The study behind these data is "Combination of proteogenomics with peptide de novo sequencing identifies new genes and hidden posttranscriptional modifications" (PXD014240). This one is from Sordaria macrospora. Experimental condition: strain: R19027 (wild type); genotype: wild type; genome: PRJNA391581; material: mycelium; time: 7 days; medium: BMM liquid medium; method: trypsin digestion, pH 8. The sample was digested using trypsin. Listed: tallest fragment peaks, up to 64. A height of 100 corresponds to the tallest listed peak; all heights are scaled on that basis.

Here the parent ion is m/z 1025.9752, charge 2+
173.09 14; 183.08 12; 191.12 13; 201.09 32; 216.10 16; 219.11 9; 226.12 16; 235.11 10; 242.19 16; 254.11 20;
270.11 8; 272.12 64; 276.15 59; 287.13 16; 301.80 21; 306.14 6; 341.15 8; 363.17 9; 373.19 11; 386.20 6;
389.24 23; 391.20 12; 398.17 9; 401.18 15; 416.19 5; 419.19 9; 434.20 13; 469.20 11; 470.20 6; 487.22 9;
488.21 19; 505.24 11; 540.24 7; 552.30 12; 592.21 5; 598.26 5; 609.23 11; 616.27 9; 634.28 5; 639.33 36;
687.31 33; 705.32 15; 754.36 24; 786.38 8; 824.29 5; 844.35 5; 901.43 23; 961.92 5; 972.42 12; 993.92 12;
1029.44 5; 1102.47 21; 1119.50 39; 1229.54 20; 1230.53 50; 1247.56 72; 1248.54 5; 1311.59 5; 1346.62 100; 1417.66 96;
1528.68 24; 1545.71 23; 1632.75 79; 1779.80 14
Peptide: EAAFSQAVQW[Dioxidation]FDSYLKE (high, 90%)
Formula: C94H131N21O31
Theoretical neutral mass: 2049.9320 Da
Precursor mass error: +1.9 ppm
Explained intensity: 84%
Bond coverage: 14 of 16
Source protein: Dienelactone hydrolase domain-containing protein (SMACR_09573, A0A8S8Z9P7)
Protein positions: 231-247
Organism: Sordaria macrospora
Observed mass: 2049.936 Da
Order not shown by the fragments: E1-A2, K16-E17
Assignments:
a2	173.09
b2-H2O	183.08
int(AF-CO)	191.12
b2	201.09
int(SQ)	216.10
int(AF)	219.11
int(FS)	235.11
int(LK)	242.19
b3-H2O	254.11
b3	272.12
y2	276.15
int(SQA)	287.13
int(AFS)	306.14
int(FSQ)	363.17
int(SQAV)	386.20
y3	389.24
a4	391.20
b4-H2O	401.18
b4	419.19
int(AFSQ)	434.20
b5-H2O	488.21
y4	552.30
int(QW[Dioxidation]FD)	609.23
b6-H2O	616.27
b6	634.28
y5	639.33
b7-H2O	687.31
b7	705.32
y6	754.36
b8-H2O	786.38
y7	901.43
y8-NH3	1102.47
y8	1119.50
y9-H2O	1229.54
y9-NH3	1230.53
y9	1247.56
y10	1346.62
y11	1417.66
y12-NH3	1528.68
y12	1545.71
y13	1632.75